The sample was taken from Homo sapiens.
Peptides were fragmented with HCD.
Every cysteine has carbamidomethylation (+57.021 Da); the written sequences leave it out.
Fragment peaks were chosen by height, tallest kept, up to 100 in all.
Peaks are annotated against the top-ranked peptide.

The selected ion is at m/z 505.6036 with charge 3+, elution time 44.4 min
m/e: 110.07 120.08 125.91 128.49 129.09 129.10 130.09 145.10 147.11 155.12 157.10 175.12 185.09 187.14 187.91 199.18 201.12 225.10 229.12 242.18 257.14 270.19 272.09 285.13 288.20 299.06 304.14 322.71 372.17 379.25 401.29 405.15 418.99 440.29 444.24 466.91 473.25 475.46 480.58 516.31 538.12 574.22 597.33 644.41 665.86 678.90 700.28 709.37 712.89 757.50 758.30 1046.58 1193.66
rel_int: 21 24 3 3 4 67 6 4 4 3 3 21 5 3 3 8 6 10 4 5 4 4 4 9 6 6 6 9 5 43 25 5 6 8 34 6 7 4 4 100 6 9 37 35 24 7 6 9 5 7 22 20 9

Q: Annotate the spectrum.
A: y_1 +R 175.12, y_2 +L 288.20, y_3 +L 401.29, y_4 +D 516.31, y_5 +K 644.41, y_5++ 322.71, y_6 +L 757.50, y_6++ 379.25, y_9 +SSD 1046.58, y_10 +F 1193.66, y_10++ 597.33, y_11++ +H 665.86, y_12++ +S 709.37, y_12+++ 473.25, b_2 +PS 185.09, b_7 758.30, b_3-H2O 304.14, a_2 157.10, DL-CO internal 201.12, SH internal 225.10, DL internal 229.12, LK internal 242.18, HF-CO internal 257.14, HF internal 285.13, SHF internal 372.17, SDLK internal 444.24, immonium H 110.07, immonium F 120.08

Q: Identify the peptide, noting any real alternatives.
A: PSHFSSDLKDLLR - 0.99